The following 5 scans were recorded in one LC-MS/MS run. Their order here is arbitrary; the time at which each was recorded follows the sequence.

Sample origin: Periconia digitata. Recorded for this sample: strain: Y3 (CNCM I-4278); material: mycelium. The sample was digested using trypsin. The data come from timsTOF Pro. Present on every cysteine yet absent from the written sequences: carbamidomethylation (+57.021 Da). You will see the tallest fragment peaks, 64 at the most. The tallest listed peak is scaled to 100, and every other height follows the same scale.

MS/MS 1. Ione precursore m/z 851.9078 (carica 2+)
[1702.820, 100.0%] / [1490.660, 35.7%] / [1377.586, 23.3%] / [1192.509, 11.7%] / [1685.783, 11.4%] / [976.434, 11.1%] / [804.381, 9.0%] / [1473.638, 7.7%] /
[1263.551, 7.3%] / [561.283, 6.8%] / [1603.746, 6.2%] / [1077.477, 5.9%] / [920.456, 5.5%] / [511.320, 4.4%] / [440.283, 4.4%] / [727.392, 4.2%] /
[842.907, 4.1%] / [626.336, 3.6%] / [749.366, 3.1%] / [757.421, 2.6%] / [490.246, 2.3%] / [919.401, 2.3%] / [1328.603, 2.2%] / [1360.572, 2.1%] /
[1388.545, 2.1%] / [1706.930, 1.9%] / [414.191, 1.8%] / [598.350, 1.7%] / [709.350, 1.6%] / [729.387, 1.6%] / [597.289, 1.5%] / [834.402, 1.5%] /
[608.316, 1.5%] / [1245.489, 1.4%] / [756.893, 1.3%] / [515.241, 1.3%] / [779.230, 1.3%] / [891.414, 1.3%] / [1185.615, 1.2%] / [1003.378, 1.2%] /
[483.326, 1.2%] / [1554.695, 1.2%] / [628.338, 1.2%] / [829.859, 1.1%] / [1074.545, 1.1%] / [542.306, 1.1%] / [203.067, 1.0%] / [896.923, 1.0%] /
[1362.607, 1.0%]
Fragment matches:
- y(4), 490.246
- y(5) +A, 561.283
- y(7) +GW, 804.381
- y(8) +D, 919.401
- y(9) +G, 976.434
- y(10) +T, 1077.477
- y(11) +D, 1192.509
- y(13) +NA, 1377.586
- y(14) +I, 1490.660
- y(15) +L, 1603.746
- b(4), 440.283
- b(5) +A, 511.320
- b(7) +DT, 727.392
- b(13), 1328.603
- y(14)-NH3, 1473.638
- a(5), 483.326
- parent-H2O 2+, 842.907
- parent, 1702.820
Best candidate: VLINADTGDGWADVEK
Estimated confidence: near certain
Eluted at 30.4 min

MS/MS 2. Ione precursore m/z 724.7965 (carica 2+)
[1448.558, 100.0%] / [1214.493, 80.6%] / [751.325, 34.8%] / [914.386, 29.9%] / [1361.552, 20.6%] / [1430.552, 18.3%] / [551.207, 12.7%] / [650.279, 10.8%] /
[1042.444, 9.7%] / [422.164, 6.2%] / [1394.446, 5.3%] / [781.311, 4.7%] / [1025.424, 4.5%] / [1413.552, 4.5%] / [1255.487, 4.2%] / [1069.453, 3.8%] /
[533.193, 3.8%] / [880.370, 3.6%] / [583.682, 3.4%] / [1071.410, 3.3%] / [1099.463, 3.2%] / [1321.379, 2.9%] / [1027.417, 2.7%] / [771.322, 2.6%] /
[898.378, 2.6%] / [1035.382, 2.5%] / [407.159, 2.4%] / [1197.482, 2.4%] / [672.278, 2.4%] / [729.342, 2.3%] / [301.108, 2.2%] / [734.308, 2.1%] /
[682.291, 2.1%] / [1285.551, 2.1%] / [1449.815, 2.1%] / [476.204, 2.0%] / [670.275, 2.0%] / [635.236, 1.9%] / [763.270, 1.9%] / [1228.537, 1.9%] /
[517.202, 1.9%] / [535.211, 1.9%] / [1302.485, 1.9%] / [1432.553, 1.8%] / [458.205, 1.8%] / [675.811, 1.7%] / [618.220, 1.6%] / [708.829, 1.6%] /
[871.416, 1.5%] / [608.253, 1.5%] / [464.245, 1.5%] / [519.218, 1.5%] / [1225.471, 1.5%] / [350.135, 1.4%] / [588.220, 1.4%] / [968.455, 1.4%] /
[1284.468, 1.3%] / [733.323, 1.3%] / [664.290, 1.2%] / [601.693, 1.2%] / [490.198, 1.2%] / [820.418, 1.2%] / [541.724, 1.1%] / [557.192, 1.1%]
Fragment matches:
- y(3) +CDK, 422.164
- y(4) +E, 551.207
- y(5) +V, 650.279
- y(6) +T, 751.325
- y(7) +Y, 914.386
- y(8) +Q, 1042.444
- y(9) +G, 1099.463
- y(10) +N[Deamidated], 1214.493
- y(11) +F, 1361.552
- b(3) +SFN[Deamidated], 350.135
- b(4) +G, 407.159
- b(5) +Q, 535.211
- b(8) +YTV, 898.378
- b(9) +E, 1027.417
- b(11) +CD, 1302.485
- y(4)-H2O, 533.193
- y(6)-H2O, 733.323
- y(6)-NH3, 734.308
- y(8)-NH3, 1025.424
- y(9)-NH3 2+, 541.724
- y(10)-NH3, 1197.482
- y(11)-H2O 2+, 672.278
- b(5)-H2O, 517.202
- b(7)-H2O, 781.311
- b(8)-H2O, 880.370
- b(11)-H2O, 1284.468
Best candidate: SFN[Deamidated]GQYTVECDK
Estimated confidence: near certain
Eluted at 17.9 min

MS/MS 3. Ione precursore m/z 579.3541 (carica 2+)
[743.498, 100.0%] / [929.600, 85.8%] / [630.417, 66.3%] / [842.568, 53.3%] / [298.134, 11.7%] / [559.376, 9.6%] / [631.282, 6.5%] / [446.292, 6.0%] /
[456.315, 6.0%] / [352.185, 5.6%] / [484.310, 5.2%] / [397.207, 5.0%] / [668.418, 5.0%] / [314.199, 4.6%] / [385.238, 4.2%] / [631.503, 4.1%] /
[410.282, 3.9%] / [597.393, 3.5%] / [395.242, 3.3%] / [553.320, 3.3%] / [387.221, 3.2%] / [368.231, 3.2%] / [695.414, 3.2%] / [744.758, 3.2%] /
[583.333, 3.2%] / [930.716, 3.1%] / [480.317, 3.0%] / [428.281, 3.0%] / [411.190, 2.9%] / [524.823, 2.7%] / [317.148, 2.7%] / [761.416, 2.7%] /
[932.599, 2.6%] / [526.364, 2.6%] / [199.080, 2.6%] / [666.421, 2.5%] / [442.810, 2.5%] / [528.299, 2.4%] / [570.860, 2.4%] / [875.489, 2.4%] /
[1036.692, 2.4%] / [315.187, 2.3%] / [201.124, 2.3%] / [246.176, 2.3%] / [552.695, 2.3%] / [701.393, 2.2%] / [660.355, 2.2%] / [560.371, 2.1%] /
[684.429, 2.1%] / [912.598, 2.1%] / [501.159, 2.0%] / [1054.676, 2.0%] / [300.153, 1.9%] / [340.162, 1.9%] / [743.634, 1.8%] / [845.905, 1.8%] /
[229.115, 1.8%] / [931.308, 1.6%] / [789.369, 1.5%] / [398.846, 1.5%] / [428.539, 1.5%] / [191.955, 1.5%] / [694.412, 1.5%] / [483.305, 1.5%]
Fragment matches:
- y(2) +VK, 246.176
- y(4) +SI, 446.292
- y(5) +L, 559.376
- y(6) +A, 630.417
- y(7) +I, 743.498
- y(8) +V, 842.568
- y(9) +S, 929.600
- b(2) +DL, 229.115
- b(5) +SVI, 528.299
- y(4)-H2O, 428.281
- b(3)-H2O, 298.134
- b(4)-H2O, 397.207
- b(7)-H2O, 694.412
- a(2), 201.124
Best candidate: DLSVIALSIVK
Estimated confidence: near certain
Eluted at 39.0 min

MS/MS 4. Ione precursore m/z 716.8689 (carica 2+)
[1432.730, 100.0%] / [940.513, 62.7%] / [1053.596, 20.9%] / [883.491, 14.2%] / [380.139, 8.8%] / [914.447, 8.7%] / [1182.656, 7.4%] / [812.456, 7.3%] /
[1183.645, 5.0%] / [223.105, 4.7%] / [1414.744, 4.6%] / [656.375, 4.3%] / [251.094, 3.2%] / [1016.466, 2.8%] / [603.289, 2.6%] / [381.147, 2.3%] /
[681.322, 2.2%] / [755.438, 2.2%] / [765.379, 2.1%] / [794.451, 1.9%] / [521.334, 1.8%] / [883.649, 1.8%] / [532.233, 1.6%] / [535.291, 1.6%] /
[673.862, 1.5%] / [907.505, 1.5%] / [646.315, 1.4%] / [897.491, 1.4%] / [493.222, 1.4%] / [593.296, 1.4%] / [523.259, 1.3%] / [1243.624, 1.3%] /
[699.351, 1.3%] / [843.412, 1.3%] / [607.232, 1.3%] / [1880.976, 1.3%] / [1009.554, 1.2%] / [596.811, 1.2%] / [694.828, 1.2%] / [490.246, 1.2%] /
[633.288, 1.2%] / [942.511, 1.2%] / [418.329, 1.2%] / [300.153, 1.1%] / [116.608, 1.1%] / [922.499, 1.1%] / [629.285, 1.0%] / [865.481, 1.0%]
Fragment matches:
- y(6), 656.375
- y(7) +V, 755.438
- y(8) +G, 812.456
- y(9) +A, 883.491
- y(10) +G, 940.513
- y(11) +I, 1053.596
- y(12) +E, 1182.656
- b(3) +SYE, 380.139
- b(4) +I, 493.222
- b(9), 914.447
- y(8)-H2O, 794.451
- y(9)-H2O, 865.481
- y(10)-H2O, 922.499
- b(5)-H2O, 532.233
- b(6)-H2O, 603.289
- a(2), 223.105
- parent, 1432.730
- internal EIG, 300.153
Best candidate: SYEIGAGVHTGTIK
Estimated confidence: near certain
Eluted at 16.3 min

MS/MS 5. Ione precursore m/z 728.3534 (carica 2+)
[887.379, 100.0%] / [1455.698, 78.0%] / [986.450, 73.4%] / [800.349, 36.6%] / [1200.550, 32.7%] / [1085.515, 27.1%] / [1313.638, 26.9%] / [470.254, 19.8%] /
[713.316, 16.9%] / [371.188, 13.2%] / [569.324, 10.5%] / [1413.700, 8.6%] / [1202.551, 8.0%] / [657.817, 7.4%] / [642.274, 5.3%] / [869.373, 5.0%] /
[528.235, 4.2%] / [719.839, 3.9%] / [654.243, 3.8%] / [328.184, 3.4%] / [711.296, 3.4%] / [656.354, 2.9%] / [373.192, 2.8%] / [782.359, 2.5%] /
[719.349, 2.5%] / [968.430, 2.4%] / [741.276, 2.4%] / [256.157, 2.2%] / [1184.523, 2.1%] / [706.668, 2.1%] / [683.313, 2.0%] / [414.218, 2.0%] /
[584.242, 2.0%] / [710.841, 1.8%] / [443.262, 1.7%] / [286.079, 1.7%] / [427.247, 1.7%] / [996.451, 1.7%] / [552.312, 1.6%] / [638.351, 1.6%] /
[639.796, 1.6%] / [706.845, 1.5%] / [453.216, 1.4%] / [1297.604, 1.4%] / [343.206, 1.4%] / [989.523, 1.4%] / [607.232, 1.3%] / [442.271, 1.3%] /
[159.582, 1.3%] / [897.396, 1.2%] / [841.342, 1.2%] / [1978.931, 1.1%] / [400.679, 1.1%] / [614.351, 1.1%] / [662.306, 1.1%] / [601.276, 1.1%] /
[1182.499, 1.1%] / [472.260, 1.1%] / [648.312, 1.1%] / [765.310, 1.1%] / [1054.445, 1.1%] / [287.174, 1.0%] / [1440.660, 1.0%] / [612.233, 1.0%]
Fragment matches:
- y(4), 528.235
- y(5) +N, 642.274
- y(6) +A, 713.316
- y(7) +S, 800.349
- y(7) 2+, 400.679
- y(8) +S, 887.379
- y(9) +V, 986.450
- y(10) +V, 1085.515
- y(11) +D, 1200.550
- y(12) +I, 1313.638
- b(3) +[Carbamyl]-VID, 371.188
- b(4) +V, 470.254
- b(5) +V, 569.324
- b(6) +S, 656.354
- y(8)-H2O, 869.373
- y(9)-H2O, 968.430
- y(12)-H2O 2+, 648.312
- b(6)-H2O, 638.351
- parent-H2O 2+, 719.349
- parent-NH3 2+, 719.839
- parent, 1455.698
- internal IDV, 328.184
Best candidate: [Carbamyl]-VIDVVSSANDHEK
Estimated confidence: very likely
Eluted at 28.7 min